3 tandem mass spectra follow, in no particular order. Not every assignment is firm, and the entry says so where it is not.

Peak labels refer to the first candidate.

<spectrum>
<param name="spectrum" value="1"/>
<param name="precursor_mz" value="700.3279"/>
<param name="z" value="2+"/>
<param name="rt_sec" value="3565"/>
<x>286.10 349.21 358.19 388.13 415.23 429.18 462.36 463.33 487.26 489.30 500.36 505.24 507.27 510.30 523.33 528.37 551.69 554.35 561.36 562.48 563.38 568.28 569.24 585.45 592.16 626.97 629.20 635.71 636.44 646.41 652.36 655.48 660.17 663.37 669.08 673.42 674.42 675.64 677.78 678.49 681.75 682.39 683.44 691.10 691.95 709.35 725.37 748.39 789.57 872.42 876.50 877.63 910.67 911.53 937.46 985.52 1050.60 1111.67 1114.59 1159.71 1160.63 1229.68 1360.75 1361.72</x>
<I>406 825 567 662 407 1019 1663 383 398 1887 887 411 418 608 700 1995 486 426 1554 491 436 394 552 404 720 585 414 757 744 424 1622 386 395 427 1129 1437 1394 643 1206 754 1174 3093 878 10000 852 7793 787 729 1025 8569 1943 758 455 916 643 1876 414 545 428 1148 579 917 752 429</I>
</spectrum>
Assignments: y3-NH3 = 358.19; b4 = 415.23; y4 = 489.30; a5 = 500.36; b5-H2O = 510.30; b5 = 528.37; y5 = 652.36; a6 = 663.37; b6-H2O = 673.42; prec-H2O^2 = 691.10; y6 = 709.35; b7 = 748.39; y7 = 872.42; b8 = 911.53; y8 = 985.52; y9 = 1114.59; y10 = 1229.68
Hits:
* VADELYGYNAER (near certain)
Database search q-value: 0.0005
Measured neutral mass: 1398.641 Da

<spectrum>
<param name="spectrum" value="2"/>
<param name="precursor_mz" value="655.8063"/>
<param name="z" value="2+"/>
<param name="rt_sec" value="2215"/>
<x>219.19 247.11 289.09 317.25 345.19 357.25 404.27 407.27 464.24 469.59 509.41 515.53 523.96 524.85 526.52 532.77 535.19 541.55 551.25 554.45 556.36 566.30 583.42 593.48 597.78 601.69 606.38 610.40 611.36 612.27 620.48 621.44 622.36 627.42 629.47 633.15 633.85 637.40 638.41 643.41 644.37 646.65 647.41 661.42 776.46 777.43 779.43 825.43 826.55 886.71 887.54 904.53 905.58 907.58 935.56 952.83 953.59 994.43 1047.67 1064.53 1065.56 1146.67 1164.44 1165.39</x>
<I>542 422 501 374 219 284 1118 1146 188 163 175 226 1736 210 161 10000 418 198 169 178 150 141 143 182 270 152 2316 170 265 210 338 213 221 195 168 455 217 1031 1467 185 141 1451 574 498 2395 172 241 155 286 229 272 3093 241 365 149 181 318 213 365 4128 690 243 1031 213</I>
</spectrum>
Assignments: a2 = 219.19; b2 = 247.11; y3 = 317.25; y4 = 404.27; b3 = 407.27; y9-H2O^2 = 523.96; y9^2 = 532.77; b4 = 535.19; y10^2 = 606.38; a5 = 622.36; prec-H2O^2 = 646.65; y6 = 661.42; y7 = 776.46; y7 13C = 777.43; b6 = 779.43; y8-NH3 = 887.54; y8 = 904.53; y8 13C = 905.58; b8 = 994.43; y9 = 1064.53; y9 13C = 1065.56; b10-H2O = 1146.67; b10 = 1164.44; b10 13C = 1165.39
Hits:
* VFC(+57.02)QDEQSGLK (near certain)
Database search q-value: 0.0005
Measured neutral mass: 1309.598 Da

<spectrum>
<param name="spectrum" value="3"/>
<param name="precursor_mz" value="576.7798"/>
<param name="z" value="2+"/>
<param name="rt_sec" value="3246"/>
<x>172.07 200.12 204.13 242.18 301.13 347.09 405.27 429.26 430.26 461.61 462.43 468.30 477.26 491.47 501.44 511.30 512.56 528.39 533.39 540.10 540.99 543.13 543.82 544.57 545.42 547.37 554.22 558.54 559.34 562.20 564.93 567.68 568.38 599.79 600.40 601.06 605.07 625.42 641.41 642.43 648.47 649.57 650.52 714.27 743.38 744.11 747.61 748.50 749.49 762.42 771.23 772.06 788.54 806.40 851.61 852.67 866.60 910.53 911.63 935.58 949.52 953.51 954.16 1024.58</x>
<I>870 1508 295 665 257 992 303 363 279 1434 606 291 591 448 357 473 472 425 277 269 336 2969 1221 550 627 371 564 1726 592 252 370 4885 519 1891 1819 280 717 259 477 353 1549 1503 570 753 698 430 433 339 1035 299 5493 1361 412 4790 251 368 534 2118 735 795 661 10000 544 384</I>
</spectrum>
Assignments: a2 = 172.07; b2 = 200.12; y2 = 204.13; b3 = 347.09; y4-NH3 = 429.26; y5 = 533.39; prec-H2O^2 = 567.68; y6 = 648.47; y7 = 749.49; y8 = 806.40; y9-H2O = 935.58; b9 = 949.52; y9 = 953.51; y10 = 1024.58
Hits:
* (+57.02)-AAFGTDSLEGK (likely)
Measured neutral mass: 1151.545 Da

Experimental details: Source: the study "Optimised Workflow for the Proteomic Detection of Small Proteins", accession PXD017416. This sample is of Bacillus subtilis subsp. subtilis str. 168 origin. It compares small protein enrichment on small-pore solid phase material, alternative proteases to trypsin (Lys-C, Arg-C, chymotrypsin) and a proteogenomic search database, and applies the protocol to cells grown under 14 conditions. Recorded for this sample: strain: 168 trp+; material: cells; extract: trypsin digest; method: LTQ Orbitrap Elite, CID. The protein sample was treated with trypsin for digestion. The spectra were recorded with CID fragmentation. Expect fragment mass errors of up to 0.5 m/z.